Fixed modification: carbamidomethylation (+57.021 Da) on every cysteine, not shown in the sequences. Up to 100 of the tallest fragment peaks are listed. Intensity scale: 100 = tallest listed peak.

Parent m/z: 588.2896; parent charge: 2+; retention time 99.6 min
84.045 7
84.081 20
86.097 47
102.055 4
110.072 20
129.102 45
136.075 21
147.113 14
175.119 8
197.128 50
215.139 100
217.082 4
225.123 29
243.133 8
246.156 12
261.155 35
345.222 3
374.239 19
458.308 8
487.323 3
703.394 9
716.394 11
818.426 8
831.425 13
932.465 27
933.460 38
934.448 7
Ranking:
1. ELDDSEILNK (probable, 90%)
Elemental formula: C49H82N12O21
Theoretical neutral mass: 1174.5717 Da
Precursor mass error: -6.0 ppm
Share of listed intensity explained: 69%
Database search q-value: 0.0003
From protein: Glutamylpolyamine synthetase (spuI, Q88CJ6)
Protein positions: 412-421
Taxon: Pseudomonas putida
Neutral mass: 1174.565 Da
Order taken from the database: E1-L2, S5-E6
Identified fragments: 84.045 imm(E-18); 84.081 imm(K-17); 86.097 imm(L/I); 102.055 a1; 129.102 y1-18; 147.113 y1; 215.139 a2; 217.082 internal SE; 225.123 b2-18; 243.133 b2; 261.155 y2; 374.239 y3; 487.323 y4; 703.394 y6; 818.426 y7; 933.460 y8
Further peaks fit a co-eluting peptide: ELTDEELVAR, 2+, precursor 587.80. Ions: 175.119 y1; 246.156 y2; 345.222 y3; 458.308 y4; 716.394 y6; 932.465 y8

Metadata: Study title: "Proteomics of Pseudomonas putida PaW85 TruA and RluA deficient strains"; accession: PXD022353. Sample from Pseudomonas putida KT2440. Recorded for this sample: strain: PaW85 (KT2440 isogenic); material: whole cells; genotype: truA deletion; medium: M9 glucose + casamino acids; time: mid-log phase. Proteolysis: trypsin. The instrument used was LTQ Orbitrap XL.